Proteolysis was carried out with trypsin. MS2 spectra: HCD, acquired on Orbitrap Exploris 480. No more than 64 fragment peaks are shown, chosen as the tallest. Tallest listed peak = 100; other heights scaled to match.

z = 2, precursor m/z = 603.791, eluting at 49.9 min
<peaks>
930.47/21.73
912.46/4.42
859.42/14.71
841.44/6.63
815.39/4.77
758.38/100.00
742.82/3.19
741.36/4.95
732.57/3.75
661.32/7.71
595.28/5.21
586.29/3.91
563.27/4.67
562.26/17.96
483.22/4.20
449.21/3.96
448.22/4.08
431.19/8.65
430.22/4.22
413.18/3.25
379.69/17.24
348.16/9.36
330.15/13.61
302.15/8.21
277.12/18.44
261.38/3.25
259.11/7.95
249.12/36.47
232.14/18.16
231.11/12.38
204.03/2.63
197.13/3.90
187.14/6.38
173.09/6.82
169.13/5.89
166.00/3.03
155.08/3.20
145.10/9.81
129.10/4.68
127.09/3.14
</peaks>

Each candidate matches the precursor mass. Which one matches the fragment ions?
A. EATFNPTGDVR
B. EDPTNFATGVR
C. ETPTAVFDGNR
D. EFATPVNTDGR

Answer: D
The b and y ion matches total 3 for A, 0 for B, 0 for C and 12 for D.

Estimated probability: 99%
Peak assignments: 145.10 = internal-AT-CO, 155.08 = internal-AT-H2O, 169.13 = internal-PV-CO, 173.09 = internal-AT, 197.13 = internal-PV, 232.14 = y2, 249.12 = a2, 259.11 = b2-H2O, 277.12 = b2, 330.15 = b3-H2O, 348.16 = b3, 379.69 = y7++, 430.22 = y8++, 431.19 = b4-H2O, 448.22 = y4, 449.21 = b4, 562.26 = y5, 595.28 = prec-NH3++, 661.32 = y6, 741.36 = b7-H2O, 758.38 = y7, 859.42 = y8, 912.46 = y9-H2O, 930.47 = y9